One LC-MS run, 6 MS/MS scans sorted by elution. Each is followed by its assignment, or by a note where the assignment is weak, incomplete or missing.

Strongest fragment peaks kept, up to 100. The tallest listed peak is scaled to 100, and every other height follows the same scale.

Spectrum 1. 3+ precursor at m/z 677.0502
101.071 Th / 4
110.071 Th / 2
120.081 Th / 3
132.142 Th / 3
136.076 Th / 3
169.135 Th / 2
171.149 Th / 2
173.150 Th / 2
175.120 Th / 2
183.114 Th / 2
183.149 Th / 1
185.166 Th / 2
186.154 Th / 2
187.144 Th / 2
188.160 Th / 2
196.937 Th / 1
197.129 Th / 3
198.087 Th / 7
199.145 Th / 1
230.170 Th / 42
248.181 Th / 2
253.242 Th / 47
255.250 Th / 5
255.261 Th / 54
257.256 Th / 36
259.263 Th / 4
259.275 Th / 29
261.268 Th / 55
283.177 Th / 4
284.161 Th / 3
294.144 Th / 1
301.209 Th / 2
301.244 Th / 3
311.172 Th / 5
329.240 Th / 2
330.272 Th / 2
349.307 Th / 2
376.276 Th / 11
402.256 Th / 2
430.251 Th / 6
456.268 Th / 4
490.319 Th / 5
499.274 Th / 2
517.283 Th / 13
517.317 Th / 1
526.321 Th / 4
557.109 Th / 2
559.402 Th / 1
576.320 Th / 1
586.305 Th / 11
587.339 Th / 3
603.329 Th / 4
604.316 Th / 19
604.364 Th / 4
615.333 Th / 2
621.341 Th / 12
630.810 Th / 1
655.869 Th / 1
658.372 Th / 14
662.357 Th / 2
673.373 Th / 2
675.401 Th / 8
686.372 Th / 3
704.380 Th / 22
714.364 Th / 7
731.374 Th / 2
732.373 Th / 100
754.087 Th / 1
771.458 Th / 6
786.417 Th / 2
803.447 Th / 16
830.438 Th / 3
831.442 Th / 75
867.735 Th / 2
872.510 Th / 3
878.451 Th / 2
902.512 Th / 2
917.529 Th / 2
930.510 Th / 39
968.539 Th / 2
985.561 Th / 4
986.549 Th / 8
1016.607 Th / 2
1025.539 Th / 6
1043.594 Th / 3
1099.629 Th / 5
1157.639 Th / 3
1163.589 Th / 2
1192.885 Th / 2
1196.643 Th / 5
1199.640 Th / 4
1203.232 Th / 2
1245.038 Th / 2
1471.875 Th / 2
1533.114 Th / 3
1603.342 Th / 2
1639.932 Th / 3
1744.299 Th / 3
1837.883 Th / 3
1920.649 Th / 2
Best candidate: unknown

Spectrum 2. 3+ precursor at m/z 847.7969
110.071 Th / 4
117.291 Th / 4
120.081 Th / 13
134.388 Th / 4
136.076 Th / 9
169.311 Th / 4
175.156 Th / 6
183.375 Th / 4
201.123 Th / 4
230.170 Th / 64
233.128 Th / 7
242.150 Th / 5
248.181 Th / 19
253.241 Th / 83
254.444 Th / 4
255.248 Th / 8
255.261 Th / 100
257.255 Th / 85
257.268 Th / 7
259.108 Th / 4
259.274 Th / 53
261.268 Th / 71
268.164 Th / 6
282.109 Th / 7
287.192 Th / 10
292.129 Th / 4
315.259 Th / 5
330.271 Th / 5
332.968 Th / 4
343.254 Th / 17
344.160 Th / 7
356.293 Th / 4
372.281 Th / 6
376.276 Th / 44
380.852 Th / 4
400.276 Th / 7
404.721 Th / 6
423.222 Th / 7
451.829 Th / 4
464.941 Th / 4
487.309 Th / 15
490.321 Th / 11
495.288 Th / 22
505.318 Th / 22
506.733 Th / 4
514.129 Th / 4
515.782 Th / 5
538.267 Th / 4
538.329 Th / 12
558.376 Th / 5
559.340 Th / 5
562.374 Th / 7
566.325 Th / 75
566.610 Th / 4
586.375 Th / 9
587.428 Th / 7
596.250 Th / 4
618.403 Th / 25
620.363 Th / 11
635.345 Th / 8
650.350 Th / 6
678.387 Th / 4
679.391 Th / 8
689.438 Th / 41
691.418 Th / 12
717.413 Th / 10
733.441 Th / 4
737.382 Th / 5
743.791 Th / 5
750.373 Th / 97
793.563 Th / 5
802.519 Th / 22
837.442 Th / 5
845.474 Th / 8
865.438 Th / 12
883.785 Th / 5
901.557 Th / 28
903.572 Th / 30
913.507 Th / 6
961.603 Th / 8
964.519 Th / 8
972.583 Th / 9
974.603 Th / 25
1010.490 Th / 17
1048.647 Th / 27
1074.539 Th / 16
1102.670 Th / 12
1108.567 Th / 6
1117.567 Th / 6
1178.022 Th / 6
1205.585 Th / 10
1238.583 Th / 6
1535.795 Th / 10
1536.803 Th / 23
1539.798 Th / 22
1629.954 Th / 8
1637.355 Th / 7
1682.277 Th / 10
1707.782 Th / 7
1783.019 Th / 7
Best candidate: (+229.16)-GHAAS(-18.01)DPYTAGSLQATLALEK(+229.16), probability 50%; or (+229.16)-GHAASDPYTAGS(-18.01)LQATLALEK(+229.16), probability 20%; or (+229.16)-GHAASDPYT(-18.01)AGSLQATLALEK(+229.16), probability 10%; or (+229.16)-GHAASD(-18.01)PYTAGSLQATLALEK(+229.16), probability 5%
Source protein: Putative C1q domain containing protein MgC1q8 (MgC1q8, F0V445)
Fragment matches (first sequence): 750.373 b_6; 566.325 b_4; 230.170 tag ion; 376.276 y_1; 689.438 y_4; 903.572 y_6; 618.403 y_3; 974.603 y_7; 495.288 b_3; 505.318 y_2; 802.519 y_5; 1010.490 b_8; 487.309 y_2-H2O; 538.329 a_4; 1102.670 y_8; 287.192 b_1; 136.076 immonium Y; 635.345 b_5; 282.109 int. S(-18.01)DP; 110.071 immonium H

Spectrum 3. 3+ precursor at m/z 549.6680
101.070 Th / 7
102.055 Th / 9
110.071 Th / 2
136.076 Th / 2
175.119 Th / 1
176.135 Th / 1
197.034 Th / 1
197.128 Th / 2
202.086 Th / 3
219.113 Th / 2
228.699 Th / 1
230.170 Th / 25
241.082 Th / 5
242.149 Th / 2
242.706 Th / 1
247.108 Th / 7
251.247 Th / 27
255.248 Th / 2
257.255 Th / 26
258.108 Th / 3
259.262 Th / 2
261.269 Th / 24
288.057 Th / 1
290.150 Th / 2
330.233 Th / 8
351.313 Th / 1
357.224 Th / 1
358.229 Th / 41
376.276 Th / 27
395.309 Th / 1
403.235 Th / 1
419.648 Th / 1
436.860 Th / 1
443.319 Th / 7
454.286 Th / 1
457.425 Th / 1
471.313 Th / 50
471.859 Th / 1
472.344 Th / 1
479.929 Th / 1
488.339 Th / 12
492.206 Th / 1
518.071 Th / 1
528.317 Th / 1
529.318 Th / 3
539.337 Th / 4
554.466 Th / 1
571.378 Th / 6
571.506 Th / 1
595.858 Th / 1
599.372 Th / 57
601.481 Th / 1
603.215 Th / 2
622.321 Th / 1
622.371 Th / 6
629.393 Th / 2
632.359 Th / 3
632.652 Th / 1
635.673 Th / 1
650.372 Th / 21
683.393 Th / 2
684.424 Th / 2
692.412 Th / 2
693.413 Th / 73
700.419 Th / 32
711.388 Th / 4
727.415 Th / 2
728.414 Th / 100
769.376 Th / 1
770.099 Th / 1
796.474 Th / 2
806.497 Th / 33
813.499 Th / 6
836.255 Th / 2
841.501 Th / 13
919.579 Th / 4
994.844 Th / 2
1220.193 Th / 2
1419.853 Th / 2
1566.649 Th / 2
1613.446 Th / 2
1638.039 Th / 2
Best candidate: (+229.16)-QIQEIIAT(-18.01)YK(+229.16), probability 90%
Calculated monoisotopic mass: 1645.9809 Da
Bond coverage: 9 of 9
Source protein: Annexin (MGAL_10B077023, A0A8B6BQQ0)
Order not shown by the fragments: none
Fragment matches: 728.414 b_4; 693.413 y_4; 599.372 b_3; 471.313 b_2; 358.229 b_1; 806.497 y_5; 700.419 a_4; 376.276 y_1; 230.170 tag ion; 841.501 b_5; 102.055 immonium E; 330.233 a_1; 247.108 int. T(-18.01)Y; 101.070 immonium Q; 443.319 a_2; 571.378 a_3; 622.371 y_3; 813.499 a_5; 539.337 y_2; 711.388 b_4-NH3; 919.579 y_6; 258.108 int. QE; 136.076 immonium Y; 219.113 int. T(-18.01)Y-CO; 242.149 int. IQ; 454.286 b_2-NH3

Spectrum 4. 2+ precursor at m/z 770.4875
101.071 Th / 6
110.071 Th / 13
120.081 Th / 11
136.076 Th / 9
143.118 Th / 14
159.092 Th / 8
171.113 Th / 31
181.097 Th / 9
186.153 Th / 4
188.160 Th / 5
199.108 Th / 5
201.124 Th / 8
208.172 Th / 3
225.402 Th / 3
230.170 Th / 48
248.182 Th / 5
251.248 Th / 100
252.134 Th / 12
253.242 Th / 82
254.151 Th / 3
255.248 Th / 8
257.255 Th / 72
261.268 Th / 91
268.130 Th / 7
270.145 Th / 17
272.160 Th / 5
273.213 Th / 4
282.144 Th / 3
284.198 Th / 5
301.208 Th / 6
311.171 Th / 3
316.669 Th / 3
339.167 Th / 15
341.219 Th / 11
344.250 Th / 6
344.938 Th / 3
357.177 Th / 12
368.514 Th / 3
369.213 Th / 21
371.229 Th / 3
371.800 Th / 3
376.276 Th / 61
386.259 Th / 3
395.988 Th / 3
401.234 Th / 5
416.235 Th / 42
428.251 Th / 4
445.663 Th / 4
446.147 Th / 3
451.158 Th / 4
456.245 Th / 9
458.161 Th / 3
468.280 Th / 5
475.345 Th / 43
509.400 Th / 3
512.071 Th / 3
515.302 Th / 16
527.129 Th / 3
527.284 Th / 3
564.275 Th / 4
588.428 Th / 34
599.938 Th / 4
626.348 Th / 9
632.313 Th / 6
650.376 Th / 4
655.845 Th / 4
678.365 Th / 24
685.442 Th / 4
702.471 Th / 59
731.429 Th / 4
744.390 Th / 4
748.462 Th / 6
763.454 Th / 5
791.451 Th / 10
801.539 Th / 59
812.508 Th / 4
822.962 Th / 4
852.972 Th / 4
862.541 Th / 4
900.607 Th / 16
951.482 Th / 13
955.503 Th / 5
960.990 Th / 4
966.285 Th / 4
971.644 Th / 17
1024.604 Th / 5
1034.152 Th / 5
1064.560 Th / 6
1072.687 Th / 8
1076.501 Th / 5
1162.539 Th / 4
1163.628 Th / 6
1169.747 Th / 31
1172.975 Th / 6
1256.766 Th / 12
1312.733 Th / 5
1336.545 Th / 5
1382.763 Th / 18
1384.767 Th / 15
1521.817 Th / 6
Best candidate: VAISPTAVVNLVK(+229.16), probability 99%
Calculated monoisotopic mass: 1538.9599 Da
Bond coverage: 11 of 12
Source protein: NAD(P) transhydrogenase, mitochondrial (MGAL_10B079845, A0A8B6HSX3)
Order not shown by the fragments: V1-A2
Fragment matches: 376.276 y_1; 702.471 y_4; 801.539 y_5; 230.170 tag ion; 475.345 y_2; 588.428 y_3; 171.113 b_2; 1169.747 y_9; 369.213 int. AISP; 270.145 int. PTA; 971.644 y_7; 900.607 y_6; 143.118 a_2; 252.134 int. PTA-H2O; 357.177 int. SPTA; 1256.766 y_10; 1072.687 y_8; 284.198 b_3; 272.160 int. AIS; 468.280 b_5; 371.229 b_4; 254.151 int. AIS-H2O

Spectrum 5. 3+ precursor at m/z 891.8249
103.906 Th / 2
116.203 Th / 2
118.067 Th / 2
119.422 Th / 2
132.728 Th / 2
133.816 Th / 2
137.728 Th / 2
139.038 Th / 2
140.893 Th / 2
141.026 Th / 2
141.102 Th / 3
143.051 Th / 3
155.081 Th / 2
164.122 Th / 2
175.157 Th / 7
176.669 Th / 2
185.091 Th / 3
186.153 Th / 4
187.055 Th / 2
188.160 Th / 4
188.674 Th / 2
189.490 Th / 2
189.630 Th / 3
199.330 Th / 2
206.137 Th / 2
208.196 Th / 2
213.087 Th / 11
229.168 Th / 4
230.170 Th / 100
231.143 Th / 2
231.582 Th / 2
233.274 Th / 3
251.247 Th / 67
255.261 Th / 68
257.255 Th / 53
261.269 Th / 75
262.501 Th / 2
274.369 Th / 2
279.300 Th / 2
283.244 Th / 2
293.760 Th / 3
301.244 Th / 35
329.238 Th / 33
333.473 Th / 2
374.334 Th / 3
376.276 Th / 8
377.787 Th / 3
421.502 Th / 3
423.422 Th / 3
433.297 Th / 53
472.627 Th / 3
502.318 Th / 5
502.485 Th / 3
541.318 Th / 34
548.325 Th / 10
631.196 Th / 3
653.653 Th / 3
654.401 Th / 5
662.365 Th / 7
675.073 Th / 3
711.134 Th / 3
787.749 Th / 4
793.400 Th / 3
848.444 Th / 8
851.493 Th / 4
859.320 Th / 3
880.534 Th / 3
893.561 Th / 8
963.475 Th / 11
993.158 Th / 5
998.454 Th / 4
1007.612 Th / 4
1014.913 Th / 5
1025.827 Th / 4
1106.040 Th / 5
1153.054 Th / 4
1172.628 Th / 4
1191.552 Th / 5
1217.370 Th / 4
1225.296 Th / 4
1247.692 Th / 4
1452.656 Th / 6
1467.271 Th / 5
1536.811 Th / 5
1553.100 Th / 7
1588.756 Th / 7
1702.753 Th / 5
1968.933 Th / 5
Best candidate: (+229.16)-VPDIPIK(+229.16)NFNNDWNN(+0.98)GK(+229.16), probability 99%
Calculated monoisotopic mass: 2672.4531 Da
Bond coverage: 11 of 16
Order not shown by the fragments: P2-D3, P5-K7, N8-F9
Fragment matches: 230.170 tag ion; 433.297 y_2; 301.244 a_1; 541.318 b_3; 329.238 b_1; 963.475 y_6; 548.325 y_3; 893.561 int. PDIPIK(+229.16); 848.444 y_5; 376.276 y_1; 662.365 y_4; 1452.656 y_10; 654.401 b_4; 1191.552 y_8

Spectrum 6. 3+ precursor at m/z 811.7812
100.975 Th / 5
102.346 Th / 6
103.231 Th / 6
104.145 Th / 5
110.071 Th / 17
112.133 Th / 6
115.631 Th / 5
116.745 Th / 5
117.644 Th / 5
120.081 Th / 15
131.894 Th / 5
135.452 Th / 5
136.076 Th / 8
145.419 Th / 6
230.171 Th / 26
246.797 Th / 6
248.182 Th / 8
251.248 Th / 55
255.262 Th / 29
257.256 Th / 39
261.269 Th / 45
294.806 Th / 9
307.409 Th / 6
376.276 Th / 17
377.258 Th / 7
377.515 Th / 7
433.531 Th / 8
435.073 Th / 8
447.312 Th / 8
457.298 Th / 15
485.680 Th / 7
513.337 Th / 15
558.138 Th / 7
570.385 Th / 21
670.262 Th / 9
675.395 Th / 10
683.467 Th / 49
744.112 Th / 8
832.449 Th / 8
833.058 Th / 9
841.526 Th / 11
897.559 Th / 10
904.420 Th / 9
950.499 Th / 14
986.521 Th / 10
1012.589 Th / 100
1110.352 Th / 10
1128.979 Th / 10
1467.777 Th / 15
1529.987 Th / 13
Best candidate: (+229.16)-QVIIVDDIFGEAATSMHK(+229.16) selected as M+1, probability 90%
Calculated monoisotopic mass: 2431.3187 Da
Bond coverage: 8 of 17
Source protein: Novel STAND NTPase 3 domain-containing protein (MGAL_10B011578, A0A8B6DXU5)
Order not shown by the fragments: Q1-V2, V5-D6, I8-A13, T14-M16
Fragment matches: 1012.589 b_7; 683.467 b_4; 230.171 tag ion; 570.385 b_3; 376.276 y_1; 110.071 immonium H; 513.337 y_2; 120.081 immonium F; 457.298 b_2; 897.559 b_6; 832.449 y_5

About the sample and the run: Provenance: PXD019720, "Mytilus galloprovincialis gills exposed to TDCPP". Sample: Mytilus galloprovincialis. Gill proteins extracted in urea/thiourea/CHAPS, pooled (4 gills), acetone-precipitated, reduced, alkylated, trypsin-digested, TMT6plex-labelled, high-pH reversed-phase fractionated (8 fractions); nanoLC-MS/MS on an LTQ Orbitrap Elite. Conditions of this sample: run type: fraction series; material: gills; mixed conditions: control, solvent control (acetone) and TDCPP 10 µg/L at 7 and 28 days; extract: high pH reversed-phase peptide fraction; fraction: fraction 6. The peptides result from digestion with trypsin. Data acquired on LTQ Orbitrap Elite.